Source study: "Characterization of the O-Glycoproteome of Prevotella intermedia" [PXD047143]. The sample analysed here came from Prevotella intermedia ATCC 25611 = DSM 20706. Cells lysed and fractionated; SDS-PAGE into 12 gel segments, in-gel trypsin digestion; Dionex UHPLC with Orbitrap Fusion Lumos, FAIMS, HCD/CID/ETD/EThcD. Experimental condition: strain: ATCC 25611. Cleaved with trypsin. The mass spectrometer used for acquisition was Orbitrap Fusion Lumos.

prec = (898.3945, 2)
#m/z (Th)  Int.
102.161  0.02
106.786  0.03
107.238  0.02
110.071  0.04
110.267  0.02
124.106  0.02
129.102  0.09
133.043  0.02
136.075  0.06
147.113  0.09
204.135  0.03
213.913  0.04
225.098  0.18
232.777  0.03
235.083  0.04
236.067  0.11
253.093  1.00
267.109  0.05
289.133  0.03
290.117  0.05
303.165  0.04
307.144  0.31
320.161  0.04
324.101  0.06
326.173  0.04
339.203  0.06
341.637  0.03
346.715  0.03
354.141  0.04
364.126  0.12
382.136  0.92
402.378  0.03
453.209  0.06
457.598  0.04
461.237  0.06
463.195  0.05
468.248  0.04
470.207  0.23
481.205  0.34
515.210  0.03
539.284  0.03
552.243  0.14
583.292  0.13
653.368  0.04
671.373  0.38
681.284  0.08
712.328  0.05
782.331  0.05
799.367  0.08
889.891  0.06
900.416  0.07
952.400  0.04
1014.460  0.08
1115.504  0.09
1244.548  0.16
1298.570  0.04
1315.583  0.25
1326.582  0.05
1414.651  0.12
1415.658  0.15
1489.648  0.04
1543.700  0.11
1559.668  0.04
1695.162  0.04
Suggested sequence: DHEVAETNTSELYC(cam)K (99%)
Modified residues: carbamidomethylation on C14 | Formula: C74H114N20O30S | Calculated mass: 1794.7730 Da | Share of listed intensity explained: 80% | Measured neutral mass: 1794.774 Da
Peaks accounted for: 110.071 -> immonium H, 129.102 -> y1-H2O, 133.043 -> immonium C(cam), 136.075 -> immonium Y, 147.113 -> y1, 225.098 -> a2, 235.083 -> b2-H2O, 253.093 -> b2, 267.109 -> int HE, 289.133 -> y2-H2O, 290.117 -> y2-NH3, 307.144 -> y2, 324.101 -> int YC(cam), 354.141 -> a3, 364.126 -> b3-H2O, 382.136 -> b3, 453.209 -> a4, 463.195 -> b4-H2O, 470.207 -> y3, 481.205 -> b4, 552.243 -> b5, 583.292 -> y4, 681.284 -> b6, 712.328 -> y5, 782.331 -> b7, 799.367 -> y6, 900.416 -> y7, 1014.460 -> y8, 1115.504 -> y9, 1244.548 -> y10, 1298.570 -> y11-NH3, 1315.583 -> y11, 1326.582 -> b12, 1414.651 -> y12, 1415.658 -> y12 M+1, 1489.648 -> b13, 1543.700 -> y13